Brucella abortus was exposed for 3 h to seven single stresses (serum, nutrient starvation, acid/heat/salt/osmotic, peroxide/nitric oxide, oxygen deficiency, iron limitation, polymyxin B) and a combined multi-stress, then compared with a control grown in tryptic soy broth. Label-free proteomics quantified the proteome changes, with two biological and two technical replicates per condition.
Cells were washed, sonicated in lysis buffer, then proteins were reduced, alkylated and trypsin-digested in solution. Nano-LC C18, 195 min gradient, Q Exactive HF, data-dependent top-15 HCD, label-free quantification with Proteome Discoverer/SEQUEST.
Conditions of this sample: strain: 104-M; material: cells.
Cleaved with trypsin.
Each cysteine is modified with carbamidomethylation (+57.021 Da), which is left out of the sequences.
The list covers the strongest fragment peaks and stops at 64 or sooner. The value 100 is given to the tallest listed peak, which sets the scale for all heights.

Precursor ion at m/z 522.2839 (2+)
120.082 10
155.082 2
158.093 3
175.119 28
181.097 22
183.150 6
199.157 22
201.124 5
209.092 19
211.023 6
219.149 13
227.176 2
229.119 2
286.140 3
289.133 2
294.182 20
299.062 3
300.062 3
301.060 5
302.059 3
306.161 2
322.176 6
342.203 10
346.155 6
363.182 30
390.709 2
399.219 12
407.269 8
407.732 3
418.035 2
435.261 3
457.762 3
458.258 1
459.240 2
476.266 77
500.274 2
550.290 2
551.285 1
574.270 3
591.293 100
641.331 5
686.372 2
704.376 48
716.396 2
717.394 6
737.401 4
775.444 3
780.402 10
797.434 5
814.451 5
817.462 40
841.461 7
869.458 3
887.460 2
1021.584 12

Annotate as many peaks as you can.
175.119 = y1 +R, 306.161 = y2 +M, 363.182 = y3 +G, 476.266 = y4 +L, 591.293 = y5 +D, 704.376 = y6 +L, 817.462 = y7 +L, 457.762 = y8(2+) +P, 158.093 = y1-NH3, 289.133 = y2-NH3, 346.155 = y3-NH3, 458.258 = y4-H2O, 459.240 = y4-NH3, 574.270 = y5-NH3, 686.372 = y6-H2O, 209.092 = b2-H2O, 322.176 = b3-H2O, 435.261 = b4-H2O, 550.290 = b5-H2O, 201.124 = internal LD-CO, 227.176 = internal LL, 229.119 = internal LD, 286.140 = internal DLG, 342.203 = internal LLD

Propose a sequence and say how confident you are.
EPLLDLGMR
Posterior probability: 99%

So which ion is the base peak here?
m/z 591.293 = y5; the last 5 residues (DLGMR), charge 1+.

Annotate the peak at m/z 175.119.
m/z 175.119 represents y1, namely the last residue (R), charge 1+.

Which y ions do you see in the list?
y1, y2, y3, y4, y5, y6, y7 and y8.

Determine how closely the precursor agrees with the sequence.
m/z calculated: 522.2813. Resulting error: +4.9 ppm.